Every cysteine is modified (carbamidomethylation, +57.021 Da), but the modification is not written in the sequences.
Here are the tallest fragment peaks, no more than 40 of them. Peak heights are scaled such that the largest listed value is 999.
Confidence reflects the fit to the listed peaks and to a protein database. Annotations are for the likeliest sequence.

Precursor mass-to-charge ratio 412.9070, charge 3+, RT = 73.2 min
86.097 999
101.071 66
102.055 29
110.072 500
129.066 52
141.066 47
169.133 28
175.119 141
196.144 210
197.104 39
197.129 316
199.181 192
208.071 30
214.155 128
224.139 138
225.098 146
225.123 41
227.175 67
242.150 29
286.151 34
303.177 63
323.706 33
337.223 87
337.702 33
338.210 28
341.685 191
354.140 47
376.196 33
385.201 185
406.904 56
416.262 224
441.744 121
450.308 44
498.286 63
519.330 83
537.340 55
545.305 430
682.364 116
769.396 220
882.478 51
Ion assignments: 86.097 [imm L/I]; 101.071 [a1]; 102.055 [imm E]; 110.072 [imm H]; 175.119 [y1]; 197.104 [SH-28 internal]; 199.181 [LL-28 internal]; 214.155 [a2]; 224.139 [b2-18]; 225.098 [SH internal]; 225.123 [b2-17]; 227.175 [LL internal]; 242.150 [b2]; 286.151 [y2-17]; 303.177 [y2]; 337.223 [b3-18]; 337.702 [b6-18(2+)]; 338.210 [b3-17]; 341.685 [y5(2+)]; 354.140 [SHE internal]; 376.196 [y6-18(2+)]; 385.201 [y6(2+)]; 406.904 [precursor-18(3+)]; 416.262 [y3]; 441.744 [y7(2+)]; 450.308 [b4-18]; 498.286 [y8(2+)]; 537.340 [b5-18]; 545.305 [y4]; 682.364 [y5]; 769.396 [y6]; 882.478 [y7]
Best candidate: QLLLSHELQR [confident]
Modified residues: none; Elemental formula: C54H93N17O16; Theoretical neutral mass: 1235.6986 Da; Intensity explained: 85%; From protein: Uncharacterized protein (LtaPh_0200400, A0A640K8F8); Position in protein: 237-246; Species: Leishmania tarentolae; Residues the ladder does not order: Q1-L2

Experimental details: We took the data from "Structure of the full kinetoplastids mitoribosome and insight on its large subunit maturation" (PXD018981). The study's record names Leishmania tarentolae and Trypanosoma cruzi cruzi. Cleavage enzyme: trypsin. How were the spectra acquired? On Q Exactive, using HCD.